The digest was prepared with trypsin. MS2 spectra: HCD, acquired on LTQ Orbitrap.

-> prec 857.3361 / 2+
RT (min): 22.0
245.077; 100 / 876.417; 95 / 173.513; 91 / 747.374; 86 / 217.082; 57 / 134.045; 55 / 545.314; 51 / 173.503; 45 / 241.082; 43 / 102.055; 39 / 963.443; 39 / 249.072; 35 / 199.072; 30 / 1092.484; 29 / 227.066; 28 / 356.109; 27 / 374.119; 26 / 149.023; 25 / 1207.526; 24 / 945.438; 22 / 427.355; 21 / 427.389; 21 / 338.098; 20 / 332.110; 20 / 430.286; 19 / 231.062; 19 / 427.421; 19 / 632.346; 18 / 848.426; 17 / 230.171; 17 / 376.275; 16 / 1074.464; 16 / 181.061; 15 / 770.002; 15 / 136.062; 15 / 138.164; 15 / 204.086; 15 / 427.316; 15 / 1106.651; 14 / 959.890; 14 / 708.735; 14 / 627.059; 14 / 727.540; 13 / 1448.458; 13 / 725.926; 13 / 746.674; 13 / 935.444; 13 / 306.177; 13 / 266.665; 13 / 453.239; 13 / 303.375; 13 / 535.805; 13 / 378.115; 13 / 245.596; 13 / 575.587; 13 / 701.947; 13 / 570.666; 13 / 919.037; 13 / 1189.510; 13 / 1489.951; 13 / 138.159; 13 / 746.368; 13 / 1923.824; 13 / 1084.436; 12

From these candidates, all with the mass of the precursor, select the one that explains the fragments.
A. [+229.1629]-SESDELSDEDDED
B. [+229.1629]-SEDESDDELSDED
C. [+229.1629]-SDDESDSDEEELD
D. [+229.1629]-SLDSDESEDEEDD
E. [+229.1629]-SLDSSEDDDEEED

Final answer: D, [+229.1629]-SLDSDESEDEEDD.

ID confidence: 0.99
Peaks accounted for: 876.417 is b6, 747.374 is b5, 134.045 is y1, 545.314 is b3, 102.055 is imm E, 963.443 is b7, 249.072 is y2, 1092.484 is b8, 356.109 is int. EDE-H2O, 374.119 is int. EDE, 1207.526 is b9, 945.438 is b7-H2O, 332.110 is int. SDE, 430.286 is b2, 231.062 is y2-H2O, 632.346 is b4, 848.426 is a6, 230.171 is whole tag, 378.115 is y3, 1189.510 is b9-H2O